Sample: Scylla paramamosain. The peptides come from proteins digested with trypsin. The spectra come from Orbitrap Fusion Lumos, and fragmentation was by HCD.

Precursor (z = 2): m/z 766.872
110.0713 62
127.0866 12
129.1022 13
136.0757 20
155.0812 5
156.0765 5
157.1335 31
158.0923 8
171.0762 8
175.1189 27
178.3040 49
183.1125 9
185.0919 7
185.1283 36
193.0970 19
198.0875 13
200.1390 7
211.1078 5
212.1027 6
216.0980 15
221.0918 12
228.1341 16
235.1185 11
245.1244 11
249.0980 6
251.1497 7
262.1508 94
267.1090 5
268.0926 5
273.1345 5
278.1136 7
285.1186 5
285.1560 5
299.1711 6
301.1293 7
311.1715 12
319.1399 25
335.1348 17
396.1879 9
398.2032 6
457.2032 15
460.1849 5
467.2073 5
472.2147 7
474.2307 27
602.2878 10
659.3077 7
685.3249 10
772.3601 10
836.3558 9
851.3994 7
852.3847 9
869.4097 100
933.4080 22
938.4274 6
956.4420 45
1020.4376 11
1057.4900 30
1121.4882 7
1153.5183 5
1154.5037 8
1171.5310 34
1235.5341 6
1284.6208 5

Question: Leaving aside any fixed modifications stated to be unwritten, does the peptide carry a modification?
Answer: Yes. Modification list: oxidation on M9.

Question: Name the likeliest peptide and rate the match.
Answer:
- LAINTSPSM[Oxidation]QPDSR (prob. 0.98)

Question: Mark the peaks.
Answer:
y1 +R: 175.1189
y2 +S: 262.1508
y4 +PD: 474.2307
y5 +Q: 602.2878
y7 +SM[Oxidation]: 836.3558
y8 +P: 933.4080
y8(2+): 467.2073
y9 +S: 1020.4376
y10 +T: 1121.4882
y11 +N: 1235.5341
b2 +LA: 185.1283
y1-17: 158.0923
y2-17: 245.1244
y4-17: 457.2032
y6-64: 685.3249
y7-64: 772.3601
y8-64: 869.4097
y9-64: 956.4420
y10-64: 1057.4900
y11-64: 1171.5310
y12-64: 1284.6208
a2: 157.1335
AIN internal: 299.1711
PSM[Oxidation]Q internal: 460.1849